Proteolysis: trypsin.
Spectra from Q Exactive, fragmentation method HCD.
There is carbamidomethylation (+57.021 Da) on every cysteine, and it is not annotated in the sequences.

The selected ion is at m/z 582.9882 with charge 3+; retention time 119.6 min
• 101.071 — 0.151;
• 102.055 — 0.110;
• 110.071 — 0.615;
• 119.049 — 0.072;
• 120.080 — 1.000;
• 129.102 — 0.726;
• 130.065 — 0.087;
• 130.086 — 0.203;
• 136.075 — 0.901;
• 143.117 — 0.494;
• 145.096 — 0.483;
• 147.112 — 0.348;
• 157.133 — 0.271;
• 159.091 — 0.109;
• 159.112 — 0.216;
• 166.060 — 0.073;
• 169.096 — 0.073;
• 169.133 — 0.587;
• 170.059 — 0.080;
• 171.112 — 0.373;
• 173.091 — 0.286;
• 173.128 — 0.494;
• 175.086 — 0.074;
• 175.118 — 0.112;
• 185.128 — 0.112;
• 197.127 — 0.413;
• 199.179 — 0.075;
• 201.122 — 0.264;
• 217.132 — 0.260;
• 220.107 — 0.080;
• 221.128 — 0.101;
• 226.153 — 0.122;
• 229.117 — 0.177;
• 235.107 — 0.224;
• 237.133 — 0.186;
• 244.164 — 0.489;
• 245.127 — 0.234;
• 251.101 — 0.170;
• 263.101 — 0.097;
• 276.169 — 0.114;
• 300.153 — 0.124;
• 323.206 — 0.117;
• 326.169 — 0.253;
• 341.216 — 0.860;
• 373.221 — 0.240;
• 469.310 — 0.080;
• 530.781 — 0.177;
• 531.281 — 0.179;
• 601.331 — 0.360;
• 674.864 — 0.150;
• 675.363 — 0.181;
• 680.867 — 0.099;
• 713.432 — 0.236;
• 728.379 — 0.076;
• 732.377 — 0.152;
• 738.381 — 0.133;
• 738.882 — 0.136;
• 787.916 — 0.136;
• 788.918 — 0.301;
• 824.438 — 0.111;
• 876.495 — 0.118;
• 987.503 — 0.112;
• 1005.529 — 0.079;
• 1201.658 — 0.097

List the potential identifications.
VAIDFPVEYPFKPPK
Conf.: 0.99

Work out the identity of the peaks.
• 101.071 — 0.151 none;
• 102.055 — 0.110 E immonium;
• 110.071 — 0.615 none;
• 119.049 — 0.072 none;
• 120.080 — 1.000 F immonium;
• 129.102 — 0.726 y1-H2O;
• 130.065 — 0.087 none;
• 130.086 — 0.203 y1-NH3;
• 136.075 — 0.901 Y immonium;
• 143.117 — 0.494 a2;
• 145.096 — 0.483 none;
• 147.112 — 0.348 y1;
• 157.133 — 0.271 int(AI-CO);
• 159.091 — 0.109 none;
• 159.112 — 0.216 none;
• 166.060 — 0.073 none;
• 169.096 — 0.073 none;
• 169.133 — 0.587 int(PV-CO);
• 170.059 — 0.080 none;
• 171.112 — 0.373 b2;
• 173.091 — 0.286 none;
• 173.128 — 0.494 none;
• 175.086 — 0.074 none;
• 175.118 — 0.112 none;
• 185.128 — 0.112 int(AI);
• 197.127 — 0.413 int(PV);
• 199.179 — 0.075 none;
• 201.122 — 0.264 int(ID-CO);
• 217.132 — 0.260 int(FP-CO);
• 220.107 — 0.080 none;
• 221.128 — 0.101 none;
• 226.153 — 0.122 y2-H2O;
• 229.117 — 0.177 int(ID);
• 235.107 — 0.224 int(DF-CO);
• 237.133 — 0.186 none;
• 244.164 — 0.489 y2;
• 245.127 — 0.234 int(FP);
• 251.101 — 0.170 none;
• 263.101 — 0.097 int(DF);
• 276.169 — 0.114 int(FK);
• 300.153 — 0.124 int(AID);
• 323.206 — 0.117 y3-H2O;
• 326.169 — 0.253 int(PVE);
• 341.216 — 0.860 y3;
• 373.221 — 0.240 int(PFK);
• 469.310 — 0.080 y4;
• 530.781 — 0.177 none;
• 531.281 — 0.179 none;
• 601.331 — 0.360 y10++;
• 674.864 — 0.150 y11++;
• 675.363 — 0.181 y11++ isotope;
• 680.867 — 0.099 none;
• 713.432 — 0.236 y6;
• 728.379 — 0.076 none;
• 732.377 — 0.152 y12++;
• 738.381 — 0.133 none;
• 738.882 — 0.136 none;
• 787.916 — 0.136 none;
• 788.918 — 0.301 y13++;
• 824.438 — 0.111 y14++;
• 876.495 — 0.118 y7;
• 987.503 — 0.112 none;
• 1005.529 — 0.079 y8;
• 1201.658 — 0.097 y10

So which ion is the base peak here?
m/z 120.080: F immonium, the immonium ion of phenylalanine.